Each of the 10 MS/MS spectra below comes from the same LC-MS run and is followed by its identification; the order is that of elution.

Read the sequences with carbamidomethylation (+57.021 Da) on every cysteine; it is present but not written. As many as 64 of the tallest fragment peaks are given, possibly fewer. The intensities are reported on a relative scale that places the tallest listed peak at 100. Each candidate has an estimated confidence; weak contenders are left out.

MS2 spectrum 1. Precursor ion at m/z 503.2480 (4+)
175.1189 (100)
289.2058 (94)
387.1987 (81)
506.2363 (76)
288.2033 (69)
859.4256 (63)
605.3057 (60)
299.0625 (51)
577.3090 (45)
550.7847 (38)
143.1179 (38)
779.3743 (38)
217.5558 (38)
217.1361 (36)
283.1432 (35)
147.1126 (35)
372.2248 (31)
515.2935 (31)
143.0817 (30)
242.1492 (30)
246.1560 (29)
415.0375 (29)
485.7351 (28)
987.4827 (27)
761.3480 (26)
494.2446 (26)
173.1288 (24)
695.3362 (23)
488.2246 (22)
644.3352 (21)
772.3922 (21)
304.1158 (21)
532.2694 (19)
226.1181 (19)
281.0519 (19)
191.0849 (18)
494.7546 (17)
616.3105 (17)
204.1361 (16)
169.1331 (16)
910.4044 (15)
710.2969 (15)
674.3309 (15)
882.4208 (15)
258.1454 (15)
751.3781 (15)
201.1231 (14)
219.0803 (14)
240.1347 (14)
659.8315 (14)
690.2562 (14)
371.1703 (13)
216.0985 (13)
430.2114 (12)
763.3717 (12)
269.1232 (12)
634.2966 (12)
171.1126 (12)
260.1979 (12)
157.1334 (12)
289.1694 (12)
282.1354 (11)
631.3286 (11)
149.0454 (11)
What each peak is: [(175.1189, "y1"), (191.0849, "int. SM-28"), (216.0985, "int. QS"), (219.0803, "int. SM"), (242.1492, "int. IQ"), (258.1454, "y4^2"), (269.1232, "b2-17"), (387.1987, "y3"), (430.2114, "y7^2"), (485.7351, "y8-17^2"), (488.2246, "b4-18"), (494.2446, "y8^2"), (506.2363, "b4"), (515.2935, "y4"), (550.7847, "y9^2"), (577.3090, "a5"), (605.3057, "b5"), (616.3105, "y10^2"), (644.3352, "y5"), (659.8315, "y11^2"), (674.3309, "b6-18"), (761.3480, "b7-18"), (772.3922, "y6"), (779.3743, "b7"), (859.4256, "y7"), (910.4044, "b8"), (987.4827, "y8")]
First choice: ERYGVSSMIQSQEKPDR
P(correct): 99%
Chemical formula: C83H136N26O30S; Monoisotopic mass: 2008.9636 Da; Explained intensity: 50%; Cleavages seen: 12 of 16

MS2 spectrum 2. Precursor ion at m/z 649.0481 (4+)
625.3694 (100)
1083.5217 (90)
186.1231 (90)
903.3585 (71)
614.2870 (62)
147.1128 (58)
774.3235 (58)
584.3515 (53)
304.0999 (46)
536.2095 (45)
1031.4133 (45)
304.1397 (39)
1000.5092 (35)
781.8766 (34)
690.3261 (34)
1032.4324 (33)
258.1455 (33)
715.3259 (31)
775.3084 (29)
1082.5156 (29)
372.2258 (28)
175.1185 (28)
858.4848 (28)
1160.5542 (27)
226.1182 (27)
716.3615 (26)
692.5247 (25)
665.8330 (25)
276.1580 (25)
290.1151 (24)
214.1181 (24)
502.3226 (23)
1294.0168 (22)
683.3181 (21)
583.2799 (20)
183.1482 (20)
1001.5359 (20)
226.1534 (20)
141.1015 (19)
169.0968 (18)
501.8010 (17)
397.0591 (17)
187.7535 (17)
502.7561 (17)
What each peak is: [(147.1128, "y1"), (226.1182, "int. AGP"), (226.1534, "y2-18"), (290.1151, "int. MTG"), (372.2258, "y4"), (614.2870, "b6"), (625.3694, "y7"), (665.8330, "y13^2"), (716.3615, "y14^2"), (774.3235, "b7"), (781.8766, "y15^2"), (903.3585, "b8"), (1000.5092, "y10"), (1031.4133, "b9"), (1160.5542, "y11")]
First choice: GAVRDDCEQMTGLCSCKPGVAGPK
P(correct): 90%
Chemical formula: C103H173N33O37S4; Monoisotopic mass: 2592.1553 Da; Explained intensity: 41%; Cleavages seen: 11 of 23

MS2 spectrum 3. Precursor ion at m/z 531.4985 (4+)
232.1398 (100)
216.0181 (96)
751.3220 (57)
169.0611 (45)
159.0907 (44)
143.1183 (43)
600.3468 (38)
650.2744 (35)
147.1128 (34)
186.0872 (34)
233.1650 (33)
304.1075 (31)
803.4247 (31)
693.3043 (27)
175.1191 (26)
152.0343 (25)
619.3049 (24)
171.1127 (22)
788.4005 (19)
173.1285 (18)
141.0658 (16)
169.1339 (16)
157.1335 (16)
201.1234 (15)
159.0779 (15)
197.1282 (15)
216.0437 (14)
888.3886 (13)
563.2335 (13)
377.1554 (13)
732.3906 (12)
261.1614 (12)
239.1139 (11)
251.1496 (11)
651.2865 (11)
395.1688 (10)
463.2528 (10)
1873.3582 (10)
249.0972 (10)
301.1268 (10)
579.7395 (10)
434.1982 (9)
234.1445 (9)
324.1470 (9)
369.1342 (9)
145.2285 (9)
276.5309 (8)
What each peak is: [(159.0907, "Imm-W"), (169.0611, "b2-17"), (175.1191, "y1"), (186.0872, "b2"), (232.1398, "y2"), (377.1554, "int. EQH-18"), (395.1688, "int. EQH"), (434.1982, "y4"), (650.2744, "y6"), (751.3220, "y7"), (888.3886, "y8")]
First choice: GQEQHWWIGLHTSESDGR
P(correct): 90%
Chemical formula: C92H131N29O30; Monoisotopic mass: 2121.9617 Da; Explained intensity: 35%; Cleavages seen: 7 of 17

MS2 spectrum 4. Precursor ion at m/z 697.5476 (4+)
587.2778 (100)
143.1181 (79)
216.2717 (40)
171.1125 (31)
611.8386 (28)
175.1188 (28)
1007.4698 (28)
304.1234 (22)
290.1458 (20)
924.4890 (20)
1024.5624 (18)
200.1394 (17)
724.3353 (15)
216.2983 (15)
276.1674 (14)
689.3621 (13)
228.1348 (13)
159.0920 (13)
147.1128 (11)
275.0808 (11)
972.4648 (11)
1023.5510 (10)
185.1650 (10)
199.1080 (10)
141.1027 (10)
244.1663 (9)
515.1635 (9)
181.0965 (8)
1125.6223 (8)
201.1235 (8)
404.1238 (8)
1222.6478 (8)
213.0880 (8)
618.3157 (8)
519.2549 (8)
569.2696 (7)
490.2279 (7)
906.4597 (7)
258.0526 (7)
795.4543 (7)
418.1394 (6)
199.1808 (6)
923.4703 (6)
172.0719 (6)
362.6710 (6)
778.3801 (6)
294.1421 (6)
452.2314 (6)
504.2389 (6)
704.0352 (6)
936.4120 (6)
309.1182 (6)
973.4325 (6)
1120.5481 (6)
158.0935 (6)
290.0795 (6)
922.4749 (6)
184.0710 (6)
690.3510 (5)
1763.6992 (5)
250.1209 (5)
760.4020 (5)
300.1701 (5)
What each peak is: [(143.1181, "a2"), (158.0935, "y1-17"), (159.0920, "Imm-W"), (171.1125, "b2"), (175.1188, "y1"), (200.1394, "int. LN-28"), (228.1348, "int. LN"), (275.0808, "int. NC"), (290.0795, "int. CE"), (290.1458, "y2"), (294.1421, "y5^2"), (362.6710, "y6^2"), (404.1238, "int. NCE"), (418.1394, "int. CEQ"), (490.2279, "y4"), (504.2389, "y8^2"), (569.2696, "y5-18"), (587.2778, "y5"), (724.3353, "y6"), (1007.4698, "y8"), (1120.5481, "y9")]
First choice: GLNCEQCQDFYHDLPWHPAEDR
P(correct): 90%
Chemical formula: C120H167N35O39S2; Monoisotopic mass: 2786.1602 Da; Explained intensity: 50%; Cleavages seen: 8 of 21

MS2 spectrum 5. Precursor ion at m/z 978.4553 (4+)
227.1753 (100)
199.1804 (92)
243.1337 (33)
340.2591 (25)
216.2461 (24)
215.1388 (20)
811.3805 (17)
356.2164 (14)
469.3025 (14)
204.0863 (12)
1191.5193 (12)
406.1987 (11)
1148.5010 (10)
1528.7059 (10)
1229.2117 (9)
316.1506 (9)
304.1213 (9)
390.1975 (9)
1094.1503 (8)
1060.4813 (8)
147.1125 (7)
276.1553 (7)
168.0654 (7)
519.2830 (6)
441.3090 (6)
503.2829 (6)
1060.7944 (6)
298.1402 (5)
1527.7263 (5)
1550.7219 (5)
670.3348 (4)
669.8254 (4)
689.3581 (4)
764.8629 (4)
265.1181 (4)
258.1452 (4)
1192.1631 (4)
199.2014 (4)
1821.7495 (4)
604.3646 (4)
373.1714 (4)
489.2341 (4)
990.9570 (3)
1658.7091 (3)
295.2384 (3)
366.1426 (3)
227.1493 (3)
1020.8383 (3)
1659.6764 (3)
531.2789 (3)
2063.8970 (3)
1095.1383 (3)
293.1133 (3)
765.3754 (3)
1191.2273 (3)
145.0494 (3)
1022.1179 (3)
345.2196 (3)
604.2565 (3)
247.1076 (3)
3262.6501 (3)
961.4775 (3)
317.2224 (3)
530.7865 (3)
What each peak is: [(147.1125, "y1"), (199.1804, "a2"), (215.1388, "int. LE-28"), (227.1753, "b2"), (243.1337, "int. LE"), (247.1076, "int. YT-18"), (258.1452, "y2-18"), (265.1181, "int. YT"), (276.1553, "y2"), (293.1133, "int. EY"), (340.2591, "b3"), (356.2164, "int. LLE"), (373.1714, "y3-17"), (390.1975, "y3"), (406.1987, "int. LEY"), (441.3090, "a4"), (469.3025, "b4"), (503.2829, "y4"), (519.2830, "int. LLEY"), (669.8254, "y10^2"), (689.3581, "y5"), (811.3805, "y13^2"), (1550.7219, "y12")]
First choice: LLLEYTDTNYEERQYSVGDAPDYDRSQWLNEK
P(correct): 90%
Chemical formula: C172H252N44O61; Monoisotopic mass: 3909.7970 Da; Explained intensity: 64%; Cleavages seen: 11 of 31

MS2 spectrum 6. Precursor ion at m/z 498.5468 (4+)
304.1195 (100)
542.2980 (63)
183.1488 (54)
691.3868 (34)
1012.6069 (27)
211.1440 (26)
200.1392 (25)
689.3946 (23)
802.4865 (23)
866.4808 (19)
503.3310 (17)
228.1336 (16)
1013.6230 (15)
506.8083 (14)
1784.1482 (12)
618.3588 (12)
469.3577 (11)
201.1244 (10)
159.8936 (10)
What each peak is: [(228.1336, "int. GGL"), (503.3310, "y4"), (506.8083, "y9^2"), (542.2980, "b6"), (618.3588, "y5"), (689.3946, "y6"), (802.4865, "y7"), (866.4808, "b9"), (1012.6069, "y9")]
First choice: KEGGLGPLNIPLLADVTRK
P(correct): 90%
Chemical formula: C89H155N25O26; Monoisotopic mass: 1990.1575 Da; Explained intensity: 42%; Cleavages seen: 7 of 18

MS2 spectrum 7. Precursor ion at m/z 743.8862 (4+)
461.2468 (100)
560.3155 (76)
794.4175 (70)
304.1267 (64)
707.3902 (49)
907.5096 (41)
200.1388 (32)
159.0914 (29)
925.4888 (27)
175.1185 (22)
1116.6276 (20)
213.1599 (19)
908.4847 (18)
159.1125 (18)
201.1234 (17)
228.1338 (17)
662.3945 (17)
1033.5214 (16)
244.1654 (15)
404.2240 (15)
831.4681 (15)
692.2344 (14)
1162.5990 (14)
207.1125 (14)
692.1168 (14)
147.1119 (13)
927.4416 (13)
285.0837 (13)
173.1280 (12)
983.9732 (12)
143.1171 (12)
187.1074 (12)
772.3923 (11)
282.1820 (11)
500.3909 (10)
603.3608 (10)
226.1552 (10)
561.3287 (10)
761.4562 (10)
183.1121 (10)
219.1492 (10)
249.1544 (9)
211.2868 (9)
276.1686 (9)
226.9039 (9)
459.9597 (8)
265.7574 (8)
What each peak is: [(143.1171, "a2"), (159.0914, "Imm-W"), (173.1280, "int. LS-28"), (175.1185, "y1"), (183.1121, "int. LS-18"), (201.1234, "int. LS"), (213.1599, "int. LV"), (276.1686, "y2"), (404.2240, "y3"), (461.2468, "y4"), (560.3155, "y5"), (707.3902, "y6"), (794.4175, "y7"), (907.5096, "y8"), (925.4888, "b8"), (927.4416, "b16^2"), (983.9732, "b17^2"), (1033.5214, "b18^2")]
First choice: GLWPLRSDPNRETDDTLVLSFVGQTR
P(correct): 90%
Chemical formula: C130H206N38O42; Monoisotopic mass: 2971.5152 Da; Explained intensity: 56%; Cleavages seen: 11 of 25

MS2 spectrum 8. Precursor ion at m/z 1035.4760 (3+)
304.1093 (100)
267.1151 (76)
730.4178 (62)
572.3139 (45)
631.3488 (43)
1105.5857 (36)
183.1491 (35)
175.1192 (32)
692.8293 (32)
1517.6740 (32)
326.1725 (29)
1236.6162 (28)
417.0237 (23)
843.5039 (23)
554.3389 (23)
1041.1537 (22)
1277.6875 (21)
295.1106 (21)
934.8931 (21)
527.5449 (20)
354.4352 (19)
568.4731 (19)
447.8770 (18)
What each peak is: [(175.1192, "y1"), (267.1151, "a2"), (295.1106, "b2"), (326.1725, "int. PID"), (631.3488, "y6"), (730.4178, "y7"), (843.5039, "y8"), (934.8931, "b15^2"), (1105.5857, "y10")]
First choice: MYPIDFEKDDDTNFHMDFIVAASNLR
P(correct): 90%
Chemical formula: C138H202N34O44S2; Monoisotopic mass: 3103.4056 Da; Explained intensity: 44%; Cleavages seen: 7 of 25

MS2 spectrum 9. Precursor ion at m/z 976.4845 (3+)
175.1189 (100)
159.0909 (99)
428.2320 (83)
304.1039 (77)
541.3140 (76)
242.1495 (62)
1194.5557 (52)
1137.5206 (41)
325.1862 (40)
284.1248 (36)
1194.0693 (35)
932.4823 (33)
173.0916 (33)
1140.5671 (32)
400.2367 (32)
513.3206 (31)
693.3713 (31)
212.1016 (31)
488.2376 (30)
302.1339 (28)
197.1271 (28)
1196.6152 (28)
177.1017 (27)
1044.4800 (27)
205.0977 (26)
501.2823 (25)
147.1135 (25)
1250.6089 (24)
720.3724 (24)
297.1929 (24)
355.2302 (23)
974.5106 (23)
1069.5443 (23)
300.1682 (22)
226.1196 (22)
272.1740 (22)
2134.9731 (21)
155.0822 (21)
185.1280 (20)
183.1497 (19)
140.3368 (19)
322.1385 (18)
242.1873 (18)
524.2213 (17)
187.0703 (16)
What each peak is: [(159.0909, "Imm-W"), (175.1189, "y1"), (242.1495, "b3"), (400.2367, "a4"), (428.2320, "b4"), (513.3206, "a5"), (541.3140, "b5"), (1044.4800, "y17^2"), (1137.5206, "y19^2"), (1194.0693, "y20^2"), (1250.6089, "b11")]
First choice: GALWILGEYCSTKDDIQSVMTEVRR
P(correct): 90%
Chemical formula: C126H203N35O41S2; Monoisotopic mass: 2926.4317 Da; Explained intensity: 40%; Cleavages seen: 7 of 24

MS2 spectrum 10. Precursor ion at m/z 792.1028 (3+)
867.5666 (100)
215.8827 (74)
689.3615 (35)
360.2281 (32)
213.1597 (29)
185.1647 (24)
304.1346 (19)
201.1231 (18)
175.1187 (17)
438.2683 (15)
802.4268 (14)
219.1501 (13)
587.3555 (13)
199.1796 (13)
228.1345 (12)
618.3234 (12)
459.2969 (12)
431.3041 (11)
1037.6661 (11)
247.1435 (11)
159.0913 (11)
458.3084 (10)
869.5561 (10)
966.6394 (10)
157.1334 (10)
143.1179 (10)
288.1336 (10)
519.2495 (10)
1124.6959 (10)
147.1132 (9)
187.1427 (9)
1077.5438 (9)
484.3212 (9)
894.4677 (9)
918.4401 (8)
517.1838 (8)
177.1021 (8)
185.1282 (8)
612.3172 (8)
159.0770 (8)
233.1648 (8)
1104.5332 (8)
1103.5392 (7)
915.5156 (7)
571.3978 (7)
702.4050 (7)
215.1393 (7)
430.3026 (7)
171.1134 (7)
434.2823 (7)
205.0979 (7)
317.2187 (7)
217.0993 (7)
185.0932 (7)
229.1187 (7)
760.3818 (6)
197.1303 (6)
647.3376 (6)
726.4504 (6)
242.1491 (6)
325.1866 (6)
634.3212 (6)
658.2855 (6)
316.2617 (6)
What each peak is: [(147.1132, "y1"), (185.1647, "a2"), (213.1597, "b2"), (317.2187, "y3"), (325.1866, "int. PLN"), (360.2281, "b3"), (430.3026, "y4"), (431.3041, "a4"), (434.2823, "y8^2"), (438.2683, "int. PLNL"), (459.2969, "b4"), (587.3555, "b5"), (867.5666, "y8"), (894.4677, "y18^2"), (918.4401, "b9"), (966.6394, "y9"), (1037.6661, "y10"), (1103.5392, "b11"), (1104.5332, "b11+i"), (1124.6959, "y11")]
First choice: VIFVQGGGCGQFSAVPLNLIGLK
P(correct): 99%
Chemical formula: C109H176N28O29S; Monoisotopic mass: 2373.2879 Da; Explained intensity: 40%; Cleavages seen: 13 of 22

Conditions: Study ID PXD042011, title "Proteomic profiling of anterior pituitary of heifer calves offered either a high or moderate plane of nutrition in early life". The specimen is from Bos taurus. Sample conditions: material: anterior pituitary; time: 21 weeks of age. enzyme=trypsin. Peptides were fragmented with HCD and the spectra were recorded on Q Exactive HF.